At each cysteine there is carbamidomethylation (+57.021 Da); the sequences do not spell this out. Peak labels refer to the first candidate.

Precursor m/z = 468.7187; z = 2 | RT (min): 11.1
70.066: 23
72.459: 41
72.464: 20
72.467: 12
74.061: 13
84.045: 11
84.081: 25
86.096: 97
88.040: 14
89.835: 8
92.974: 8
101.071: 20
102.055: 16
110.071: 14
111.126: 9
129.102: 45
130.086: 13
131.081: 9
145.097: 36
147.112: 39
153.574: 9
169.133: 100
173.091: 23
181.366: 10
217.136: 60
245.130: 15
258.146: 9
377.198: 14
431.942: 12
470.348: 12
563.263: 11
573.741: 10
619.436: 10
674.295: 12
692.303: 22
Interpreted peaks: immonium L/I (86.096), a2 (217.136), y1-H2O (129.102), y1 (147.112), immonium K-NH3 (84.081), y6 (692.303), immonium E (102.055), b2 (245.130), y3 (377.198), immonium T (74.061), y1-NH3 (130.086), y6-H2O (674.295), immonium E-H2O (84.045), y5 (563.263), y2-H2O (258.146)
Ranking:
1. LMEGETEK [0.99]
Modifications: none | Formula: C38H65N9O16S | Theoretical neutral mass: 935.4270 Da | Mass error: -4.4 ppm | Share of listed intensity explained: 50% | Cleavages seen: 4 of 7 | Residues whose order the peaks leave open: L1-M2, G4-E5, T6-E7

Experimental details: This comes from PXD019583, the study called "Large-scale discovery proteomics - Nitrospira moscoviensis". Derived from Nitrospira moscoviensis. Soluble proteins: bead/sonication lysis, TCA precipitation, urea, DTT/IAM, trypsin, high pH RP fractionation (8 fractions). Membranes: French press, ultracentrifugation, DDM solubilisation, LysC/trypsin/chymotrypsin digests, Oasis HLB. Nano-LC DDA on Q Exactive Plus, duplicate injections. Sample details: run type: fraction series; strain: M-1; genome: NZ_CP011801.1; material: cells; medium: NOB mineral salts medium with nitrite; setting: membrane bioreactor, steady state; extract: soluble protein fraction, high pH reversed-phase fractionated; fraction: high pH fraction 8. Enzymatic digestion was performed using trypsin.